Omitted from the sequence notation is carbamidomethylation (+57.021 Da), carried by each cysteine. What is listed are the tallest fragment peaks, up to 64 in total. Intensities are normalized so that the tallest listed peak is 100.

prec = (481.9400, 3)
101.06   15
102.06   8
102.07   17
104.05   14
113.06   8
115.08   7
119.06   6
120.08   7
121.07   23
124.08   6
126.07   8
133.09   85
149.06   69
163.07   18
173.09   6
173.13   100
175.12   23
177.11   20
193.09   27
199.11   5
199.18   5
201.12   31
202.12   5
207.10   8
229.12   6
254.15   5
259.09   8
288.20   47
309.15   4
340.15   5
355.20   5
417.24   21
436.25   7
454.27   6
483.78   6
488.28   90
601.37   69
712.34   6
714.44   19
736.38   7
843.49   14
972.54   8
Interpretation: SIATVEEIIAEIR - confident, 99%
Chemical formula: C63H110N16O22
Calculated mass: 1442.7981 Da
Mass error: +0.1 ppm
Measured neutral mass: 1442.798 Da
Order not fixed by the main ion series: S1-I2, A3-V5
Peak labels: 102.06 = imm. E, 173.09 = internal AT, 173.13 = a2, 175.12 = y1, 201.12 = b2, 202.12 = b2 M+1, 229.12 = internal VE, 254.15 = b3-H2O, 259.09 = internal EE, 288.20 = y2, 355.20 = b4-H2O, 417.24 = y3, 454.27 = b5-H2O, 488.28 = y4, 601.37 = y5, 712.34 = b7-H2O, 714.44 = y6, 843.49 = y7, 972.54 = y8

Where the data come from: Digestion enzyme: trypsin. Spectra were recorded on Q Exactive HF using HCD fragmentation.